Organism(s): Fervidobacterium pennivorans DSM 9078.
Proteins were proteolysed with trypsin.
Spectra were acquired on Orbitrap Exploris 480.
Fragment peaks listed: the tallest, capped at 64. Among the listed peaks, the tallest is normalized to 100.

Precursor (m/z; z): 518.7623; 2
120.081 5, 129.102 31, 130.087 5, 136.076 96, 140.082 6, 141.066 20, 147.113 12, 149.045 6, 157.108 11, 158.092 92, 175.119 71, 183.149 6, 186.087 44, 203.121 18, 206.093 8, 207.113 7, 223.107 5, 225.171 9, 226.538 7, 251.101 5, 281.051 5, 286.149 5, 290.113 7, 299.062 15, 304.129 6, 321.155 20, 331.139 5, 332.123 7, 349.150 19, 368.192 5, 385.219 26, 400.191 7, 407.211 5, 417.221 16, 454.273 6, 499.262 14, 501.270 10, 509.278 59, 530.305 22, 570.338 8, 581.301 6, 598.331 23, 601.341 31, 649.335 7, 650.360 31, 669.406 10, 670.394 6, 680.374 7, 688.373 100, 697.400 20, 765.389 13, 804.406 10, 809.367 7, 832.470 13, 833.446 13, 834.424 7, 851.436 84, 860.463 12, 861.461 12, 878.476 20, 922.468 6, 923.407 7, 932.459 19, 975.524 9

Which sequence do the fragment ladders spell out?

The neutral mass calculated from the precursor m/z 518.7623 and charge 2+ is 1035.510 Da.

Stepping through the y ions from the C-terminus, beginning from water plus a proton (19.018):
y1 175.119: +156.101 = R
y3 417.221: +242.102 = a gap, perhaps N + Q
y4 530.305: +113.084 = L/I
y5 601.341: +71.036 = A
y6 688.373: +87.032 = S
y7 851.436: +163.063 = Y
y8 922.468: +71.032 = A
Delta mass, final y ion to intact peptide (MH+): 114.05 = N

The b-ion series, read from the N-terminus, with a start of 1.007 (one proton):
b2 186.087: +185.080 = a gap, perhaps A + N, or G + Q
b3 349.150: +163.063 = Y

Combined: NAYSAL<gap 242.102>R. These steps give only the mass of each gap. Mass does not tell L from I, so L stands for either.

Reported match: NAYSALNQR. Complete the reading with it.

NQ weighs 242.102, for the gap of 242.102.
Calculated mass 1035.510 Da; observed 1035.510 Da.

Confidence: 99%
Matched peaks:
136.08,Y immonium
157.11,y1-H2O
158.09,a2
175.12,y1
186.09,b2
223.11,int(YS-CO)
251.10,int(YS)
286.15,y2-NH3
321.16,a3
331.14,b3-H2O
332.12,b3-NH3
349.15,b3
400.19,y3-NH3
417.22,y3
530.31,y4
601.34,y5
688.37,y6
851.44,y7
922.47,y8
Looks chimeric with: RLDNVVYR, charge 2, m/z 517.79; its peaks: b3 385.22, b4 499.26, b5 598.33, y5 650.36, b6 697.40, y6 765.39, b7 860.46, y7 878.48